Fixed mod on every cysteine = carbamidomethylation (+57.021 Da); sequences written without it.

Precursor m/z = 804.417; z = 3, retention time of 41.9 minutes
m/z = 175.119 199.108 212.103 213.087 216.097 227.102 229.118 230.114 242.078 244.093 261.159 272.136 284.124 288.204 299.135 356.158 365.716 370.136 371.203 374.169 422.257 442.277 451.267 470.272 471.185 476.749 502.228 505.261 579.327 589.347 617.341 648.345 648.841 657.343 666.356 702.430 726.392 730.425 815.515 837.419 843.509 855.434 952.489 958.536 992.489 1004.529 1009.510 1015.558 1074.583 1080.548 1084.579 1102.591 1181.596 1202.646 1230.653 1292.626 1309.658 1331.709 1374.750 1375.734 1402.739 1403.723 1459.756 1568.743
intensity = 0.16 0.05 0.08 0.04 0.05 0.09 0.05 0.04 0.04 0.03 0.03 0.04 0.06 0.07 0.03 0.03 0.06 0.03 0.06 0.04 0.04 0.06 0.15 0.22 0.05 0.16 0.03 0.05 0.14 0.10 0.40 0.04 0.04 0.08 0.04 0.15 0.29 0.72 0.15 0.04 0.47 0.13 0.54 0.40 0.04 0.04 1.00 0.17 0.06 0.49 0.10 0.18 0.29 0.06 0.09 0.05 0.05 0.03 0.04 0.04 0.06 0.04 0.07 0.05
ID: RDVVFLIDGSQTAGPEFQYIR, 0.99
Modified residues: none
Elemental formula: C109H167N29O33
Monoisotopic mass: 2410.2281 Da
Explained intensity: 93%
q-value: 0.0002
Observed mass: 2410.229 Da
Order not fixed by the main ion series: R1-D2
Matched peaks: 1009.510 = y8, 730.425 = b6, 952.489 = y7, 1080.548 = y9, 843.509 = b7, 958.536 = b8, 617.341 = b5, 726.392 = y5, 1181.596 = y10, 470.272 = b4, 1102.591 = b10, 1015.558 = b9, 476.749 = y7++, 175.119 = y1, 702.430 = a6, 815.515 = a7, 451.267 = y3, 579.327 = y4, 855.434 = y6, 589.347 = a5, 1084.579 = b10-H2O, 1230.653 = b11, 227.102 = int. PE, 212.103 = int. QT-H2O, 657.343 = b12-H2O++, 1459.756 = b14, 288.204 = y2, 442.277 = a4, 365.716 = b6++, 1402.739 = b13, 284.124 = int. GPE, 1202.646 = a11, 371.203 = b3, 216.097 = int. SQ, 1568.743 = y14, 1309.658 = y11, 229.118 = int. ID, 1292.626 = y11-NH3, 199.108 = int. PE-CO, 505.261 = y8++, 666.356 = b12++, 422.257 = b7++, 374.169 = int. PEF, 992.489 = y8-NH3, 837.419 = y6-H2O, 230.114 = int. QT, 272.136 = b2, 356.158 = int. PEF-H2O, 502.228 = int. PEFQ, 261.159 = int. FL

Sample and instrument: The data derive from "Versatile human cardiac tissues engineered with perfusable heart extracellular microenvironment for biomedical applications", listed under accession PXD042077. The biological material was derived from Sus scrofa domesticus. The sample: material: decellularized heart extracellular matrix hydrogel. Digestion: trypsin. Instrument: Q Exactive HF, HCD.